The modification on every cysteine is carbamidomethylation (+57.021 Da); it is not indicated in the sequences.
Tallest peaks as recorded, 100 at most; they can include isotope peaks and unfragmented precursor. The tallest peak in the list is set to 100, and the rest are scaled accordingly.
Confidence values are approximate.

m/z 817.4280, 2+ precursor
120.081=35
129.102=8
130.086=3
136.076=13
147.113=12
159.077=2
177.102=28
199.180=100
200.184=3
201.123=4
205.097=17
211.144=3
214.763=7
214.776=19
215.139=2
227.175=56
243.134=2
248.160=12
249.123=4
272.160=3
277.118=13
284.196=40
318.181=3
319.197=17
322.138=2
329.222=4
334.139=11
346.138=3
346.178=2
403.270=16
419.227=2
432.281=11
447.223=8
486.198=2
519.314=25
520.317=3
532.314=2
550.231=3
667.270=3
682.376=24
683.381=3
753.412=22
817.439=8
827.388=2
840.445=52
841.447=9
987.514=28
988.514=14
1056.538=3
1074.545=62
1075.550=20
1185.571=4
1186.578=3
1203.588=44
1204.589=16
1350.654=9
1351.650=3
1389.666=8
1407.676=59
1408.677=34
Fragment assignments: 120.081 -> Imm-F; 129.102 -> y1-H2O; 130.086 -> y1-NH3; 136.076 -> Imm-Y; 147.113 -> y1; 159.077 -> internal SA; 177.102 -> internal GF-CO; 199.180 -> a2; 200.184 -> a2 isotope; 201.123 -> internal SL; 205.097 -> internal GF; 227.175 -> b2; 248.160 -> y2; 249.123 -> internal FE-CO; 272.160 -> internal SLA; 277.118 -> internal FE; 284.196 -> b3; 318.181 -> internal LGF; 319.197 -> y3; 322.138 -> internal SFS; 334.139 -> internal GFE; 432.281 -> y4; 447.223 -> internal LGFE; 519.314 -> y5; 520.317 -> y5 isotope; 682.376 -> y6; 683.381 -> y6 isotope; 753.412 -> y7; 840.445 -> y8; 841.447 -> y8 isotope; 987.514 -> y9; 988.514 -> y9 isotope; 1056.538 -> y10-H2O; 1074.545 -> y10; 1075.550 -> y10 isotope; 1185.571 -> y11-H2O; 1186.578 -> y11-H2O isotope; 1203.588 -> y11; 1204.589 -> y11 isotope; 1350.654 -> y12; 1351.650 -> y12 isotope; 1389.666 -> y13-H2O; 1407.676 -> y13; 1408.677 -> y13 isotope
Shortlist:
  LLGFESFSAYSLATK | 99%
PTMs: none
Molecular formula: C77H116N16O23
Monoisotopic mass: 1632.8399 Da
Error: +0.9 ppm
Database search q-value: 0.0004
Precursor neutral mass: 1632.841 Da
Order not shown by the fragments: none

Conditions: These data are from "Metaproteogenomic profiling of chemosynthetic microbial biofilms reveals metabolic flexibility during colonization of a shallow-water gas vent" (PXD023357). Proteins extracted in Laemmli buffer with DTT, sonication, 95 °C, then urea; SDS-PAGE in-gel tryptic digest; label-free nanoLC-MS/MS on C18 with Q Exactive HF, data-dependent top-20 HCD; X!Tandem search against metagenomes. Conditions of this sample: organism: microbial mat metagenome (Epsilon- and Gammaproteobacteria); material: filamentous microbial biofilm; setting: shallow-water marine gas vent, about 3 m depth; extract: total protein, Laemmli buffer and urea, in-gel trypsin digest; method: label-free nanoLC-MS/MS, C18, Q Exactive HF, data-dependent acquisition. Protease used: trypsin.